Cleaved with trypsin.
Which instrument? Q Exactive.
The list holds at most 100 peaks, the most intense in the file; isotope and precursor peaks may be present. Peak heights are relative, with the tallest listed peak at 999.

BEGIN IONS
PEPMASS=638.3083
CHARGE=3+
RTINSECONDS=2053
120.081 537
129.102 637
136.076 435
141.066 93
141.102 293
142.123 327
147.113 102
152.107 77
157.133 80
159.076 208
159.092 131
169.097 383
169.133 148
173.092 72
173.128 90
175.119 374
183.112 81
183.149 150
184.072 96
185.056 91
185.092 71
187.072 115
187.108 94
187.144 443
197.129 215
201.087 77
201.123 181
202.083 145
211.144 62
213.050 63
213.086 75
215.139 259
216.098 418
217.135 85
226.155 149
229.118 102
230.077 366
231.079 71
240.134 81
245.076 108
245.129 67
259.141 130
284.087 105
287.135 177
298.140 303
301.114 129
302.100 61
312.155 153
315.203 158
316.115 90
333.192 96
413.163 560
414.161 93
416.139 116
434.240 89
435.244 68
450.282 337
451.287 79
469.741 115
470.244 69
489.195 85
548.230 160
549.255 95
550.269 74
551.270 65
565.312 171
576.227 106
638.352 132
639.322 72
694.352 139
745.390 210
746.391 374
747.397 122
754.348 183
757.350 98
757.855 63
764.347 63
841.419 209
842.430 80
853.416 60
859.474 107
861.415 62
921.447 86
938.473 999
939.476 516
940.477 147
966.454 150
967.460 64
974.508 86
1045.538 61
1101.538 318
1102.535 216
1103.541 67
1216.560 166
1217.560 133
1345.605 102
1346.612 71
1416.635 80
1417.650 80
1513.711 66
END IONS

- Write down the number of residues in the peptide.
  It has 17 residues.

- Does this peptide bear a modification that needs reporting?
  Nope.

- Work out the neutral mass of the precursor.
  Result 1911.903 Da; calc: (m/z − 1.00728) × 3.

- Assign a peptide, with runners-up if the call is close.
  ITGGAPAEDYPFEDFKR
Conf.: 0.99

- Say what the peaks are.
  - 938.473: y7
- 120.081: imm F
- 939.476: y7 M+1
- 187.144: a2
- 136.076: imm Y
- 216.098: int(TGG)
- 175.119: y1
- 450.282: y3
- 1101.538: y8
- 298.140: int(PAE)
- 215.139: b2
- 1102.535: y8 M+1
- 197.129: b2-H2O
- 841.419: y6
- 287.135: int(TGGA)
- 565.312: y4
- 1216.560: y9
- 940.477: y7 M+2
- 694.352: y5
- 1217.560: y9 M+1
- 469.741: y7^2
- 576.227: int(PAEDY)
- 1345.605: y10
- 757.350: y12^2
- 316.115: int(AED)
- 921.447: y7-NH3
- 217.135: y3-NH3^2
- 489.195: int(PFED)
- 240.134: int(APA)
- 1417.650: y11 M+1
- 1416.635: y11
- 451.287: y3 M+1
- 1346.612: y10 M+1
- 470.244: y7^2 M+1
- 1103.541: y8 M+2
- 1513.711: y12
- 757.855: y12^2 M+1

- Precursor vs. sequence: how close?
  Error in ppm: +1.5 (calculated m/z 638.3074).

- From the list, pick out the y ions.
  y1, y3, y4, y5, y6, y7, y8, y9, y10, y11 and y12.

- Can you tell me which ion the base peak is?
  The signal at m/z 938.473 is annotated y7: the last 7 residues (PFEDFKR), charge 1+.